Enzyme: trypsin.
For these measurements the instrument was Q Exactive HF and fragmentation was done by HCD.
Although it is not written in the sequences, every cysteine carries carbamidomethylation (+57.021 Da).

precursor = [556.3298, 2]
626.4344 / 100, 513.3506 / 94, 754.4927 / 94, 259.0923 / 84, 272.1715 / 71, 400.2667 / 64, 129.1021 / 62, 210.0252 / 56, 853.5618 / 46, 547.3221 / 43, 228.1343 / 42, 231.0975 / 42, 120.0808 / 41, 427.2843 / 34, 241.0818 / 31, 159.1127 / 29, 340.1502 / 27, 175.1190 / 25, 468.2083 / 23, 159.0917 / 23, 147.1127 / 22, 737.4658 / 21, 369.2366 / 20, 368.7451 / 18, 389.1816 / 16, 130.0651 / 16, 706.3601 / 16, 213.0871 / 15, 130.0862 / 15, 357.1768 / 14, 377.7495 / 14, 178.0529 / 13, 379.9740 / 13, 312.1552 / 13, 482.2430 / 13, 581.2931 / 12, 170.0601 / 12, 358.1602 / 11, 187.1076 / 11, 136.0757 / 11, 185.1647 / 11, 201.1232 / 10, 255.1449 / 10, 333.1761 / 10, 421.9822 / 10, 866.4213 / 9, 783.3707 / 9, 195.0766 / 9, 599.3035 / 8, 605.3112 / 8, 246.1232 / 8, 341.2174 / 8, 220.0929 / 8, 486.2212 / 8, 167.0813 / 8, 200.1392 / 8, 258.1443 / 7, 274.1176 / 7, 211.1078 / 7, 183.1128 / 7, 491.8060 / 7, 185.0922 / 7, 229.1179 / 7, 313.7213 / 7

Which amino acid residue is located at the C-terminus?
Arginine (R)

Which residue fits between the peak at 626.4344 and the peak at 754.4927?
The gap equals 128.0583 and corresponds to glutamine (Q), which has a residue mass of 128.0586.

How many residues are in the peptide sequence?
It contains 9 residues.

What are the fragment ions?
y5 at 626.4344 | y4 at 513.3506 | y6 at 754.4927 | b2 at 259.0923 | y2 at 272.1715 | y3 at 400.2667 | y7 at 853.5618 | p-H2O++ at 547.3221 | int. VQ at 228.1343 | a2 at 231.0975 | y7++ at 427.2843 | b2-H2O at 241.0818 | b3-H2O at 340.1502 | y1 at 175.1190 | b4-H2O at 468.2083 | y6-NH3 at 737.4658 | y6-NH3++ at 369.2366 | int. EVQ at 357.1768 | y6++ at 377.7495 | b5-H2O at 581.2931 | b3 at 358.1602 | int. EV-CO at 201.1232 | y2-NH3 at 255.1449 | b5 at 599.3035 | int. VQL at 341.2174 | b4 at 486.2212 | int. VQ-CO at 200.1392 | int. EV-H2O at 211.1078 | y8++ at 491.8060 | int. EV at 229.1179 | y5++ at 313.7213

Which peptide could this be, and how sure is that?
EEVQLLKPR
Confidence: near certain, 99%

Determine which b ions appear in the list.
b2, b3, b4 and b5.

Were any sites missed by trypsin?
Missed cleavages: none.